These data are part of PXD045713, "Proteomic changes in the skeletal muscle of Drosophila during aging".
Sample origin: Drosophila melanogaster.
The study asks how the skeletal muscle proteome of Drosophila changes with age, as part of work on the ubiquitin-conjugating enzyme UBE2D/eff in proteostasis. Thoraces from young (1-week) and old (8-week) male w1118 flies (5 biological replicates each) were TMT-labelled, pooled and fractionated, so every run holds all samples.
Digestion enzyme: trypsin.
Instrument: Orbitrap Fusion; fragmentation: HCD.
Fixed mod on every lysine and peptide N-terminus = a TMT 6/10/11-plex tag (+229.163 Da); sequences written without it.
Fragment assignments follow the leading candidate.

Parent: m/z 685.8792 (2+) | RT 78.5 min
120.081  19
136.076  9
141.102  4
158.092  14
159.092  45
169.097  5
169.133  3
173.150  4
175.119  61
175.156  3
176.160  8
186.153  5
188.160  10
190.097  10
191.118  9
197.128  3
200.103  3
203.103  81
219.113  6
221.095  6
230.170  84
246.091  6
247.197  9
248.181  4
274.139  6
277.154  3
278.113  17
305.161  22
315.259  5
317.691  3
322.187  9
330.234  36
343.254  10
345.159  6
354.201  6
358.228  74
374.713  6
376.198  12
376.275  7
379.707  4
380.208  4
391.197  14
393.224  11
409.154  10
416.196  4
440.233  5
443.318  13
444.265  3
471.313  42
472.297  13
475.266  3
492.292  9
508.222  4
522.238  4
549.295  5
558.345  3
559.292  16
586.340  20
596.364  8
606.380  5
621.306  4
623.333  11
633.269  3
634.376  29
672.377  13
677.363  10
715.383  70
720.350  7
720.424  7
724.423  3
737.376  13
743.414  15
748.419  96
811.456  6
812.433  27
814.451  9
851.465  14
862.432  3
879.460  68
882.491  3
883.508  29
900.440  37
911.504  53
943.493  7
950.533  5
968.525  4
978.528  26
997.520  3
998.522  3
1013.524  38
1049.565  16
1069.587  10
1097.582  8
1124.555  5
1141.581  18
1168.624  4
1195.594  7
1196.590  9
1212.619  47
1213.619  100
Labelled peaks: [(175.119, "y1+ +R"), (322.187, "y2+ +F"), (393.224, "y3+ +A"), (492.292, "y4+ +V"), (623.333, "y5+ +M"), (737.376, "y6+ +N"), (900.440, "y7+ +Y"), (1013.524, "y8+ +I"), (358.228, "b1+ +Q"), (471.313, "b2+ +I"), (634.376, "b3+ +Y"), (748.419, "b4+ +N"), (879.460, "b5+ +M"), (978.528, "b6+ +V"), (1049.565, "b7+ +A"), (158.092, "y1-NH3+"), (305.161, "y2-NH3+"), (376.198, "y3-NH3+"), (475.266, "y4-NH3+"), (720.350, "y6-NH3+"), (862.432, "b5-NH3+"), (330.234, "a1+"), (443.318, "a2+"), (606.380, "a3+"), (720.424, "a4+"), (851.465, "a5+"), (950.533, "a6+"), (677.363, "parent-NH3++"), (191.118, "internal AF-CO"), (219.113, "internal AF"), (246.091, "internal NM"), (277.154, "internal IY"), (278.113, "internal YN"), (345.159, "internal NMV"), (391.197, "internal IYN"), (409.154, "internal YNM"), (416.196, "internal NMVA"), (508.222, "internal YNMV"), (522.238, "internal IYNM"), (120.081, "immonium F"), (136.076, "immonium Y"), (230.170, "intact tag")]
Possible identities:
1. QIYNMVAFR (99%)
Elemental formula: C60[13C]4H100N15[15N]O15S
Matched intensity: 53%
Neutral mass: 1369.744 Da